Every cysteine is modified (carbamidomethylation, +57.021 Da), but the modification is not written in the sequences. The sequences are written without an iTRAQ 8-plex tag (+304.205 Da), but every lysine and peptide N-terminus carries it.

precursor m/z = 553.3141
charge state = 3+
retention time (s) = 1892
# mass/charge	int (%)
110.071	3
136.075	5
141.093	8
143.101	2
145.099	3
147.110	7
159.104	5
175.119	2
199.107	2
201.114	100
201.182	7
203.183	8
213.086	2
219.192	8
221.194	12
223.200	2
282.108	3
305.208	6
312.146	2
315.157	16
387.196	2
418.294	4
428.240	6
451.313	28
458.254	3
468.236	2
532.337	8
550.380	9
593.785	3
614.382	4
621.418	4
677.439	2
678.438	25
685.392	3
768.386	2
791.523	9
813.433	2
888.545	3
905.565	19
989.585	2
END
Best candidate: LNPDSAAAYK (confidence 90%)
Calculated monoisotopic mass: 1656.9296 Da
Matched peaks: 136.075 = immonium Y; 418.294 = b1; 451.313 = y1; 532.337 = b2; 614.382 = y2; 813.433 = b5-H2O

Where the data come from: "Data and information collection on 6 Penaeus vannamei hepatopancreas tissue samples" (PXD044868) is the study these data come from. The material is from Penaeus vannamei. Protease: trypsin. The measurements were made on Q Exactive HF.